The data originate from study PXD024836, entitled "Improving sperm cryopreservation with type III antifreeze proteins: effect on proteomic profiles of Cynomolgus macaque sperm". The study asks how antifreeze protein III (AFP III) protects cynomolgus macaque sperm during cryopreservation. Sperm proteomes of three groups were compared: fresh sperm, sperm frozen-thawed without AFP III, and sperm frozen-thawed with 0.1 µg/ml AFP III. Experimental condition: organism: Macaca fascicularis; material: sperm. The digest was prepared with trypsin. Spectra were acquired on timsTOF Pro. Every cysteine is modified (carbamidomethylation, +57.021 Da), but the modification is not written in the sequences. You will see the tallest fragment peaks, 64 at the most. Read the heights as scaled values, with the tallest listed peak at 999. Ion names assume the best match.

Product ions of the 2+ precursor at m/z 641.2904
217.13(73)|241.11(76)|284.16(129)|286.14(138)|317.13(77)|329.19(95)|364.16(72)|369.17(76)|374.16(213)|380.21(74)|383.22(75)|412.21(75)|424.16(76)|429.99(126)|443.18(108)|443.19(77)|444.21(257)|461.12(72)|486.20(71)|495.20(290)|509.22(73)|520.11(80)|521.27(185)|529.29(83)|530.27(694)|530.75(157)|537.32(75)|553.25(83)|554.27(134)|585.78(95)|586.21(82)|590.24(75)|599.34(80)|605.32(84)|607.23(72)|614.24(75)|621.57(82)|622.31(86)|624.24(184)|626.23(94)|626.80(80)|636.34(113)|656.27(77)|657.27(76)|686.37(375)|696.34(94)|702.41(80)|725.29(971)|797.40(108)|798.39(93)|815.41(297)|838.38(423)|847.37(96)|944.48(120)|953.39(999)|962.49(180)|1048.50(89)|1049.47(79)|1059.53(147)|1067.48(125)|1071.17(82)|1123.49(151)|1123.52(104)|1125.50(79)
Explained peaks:
364.16: y3
495.20: y4
624.24: y5
725.29: y6
838.38: y7
953.39: y8
1123.52: y10
329.19: b4
444.21: b5
607.23: y5-NH3
1048.50: y9-H2O
1049.47: y9-NH3
553.25: y10-H2O++
286.14: int GLD
What it could be:
#1 SAGLDLTEMCGK (confidence 99%)
Modifications: only the fixed ones | Elemental formula: C51H88N14O20S2 | Precursor mass error: -6.1 ppm | Intensity explained: 39% | Cleavages seen: 7 of 11 | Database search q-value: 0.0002 | Precursor neutral mass: 1280.566 Da | Peptide ends: one end was not made by the enzyme | Residues whose order the peaks leave open: S1-A2, G3-L4, C10-K12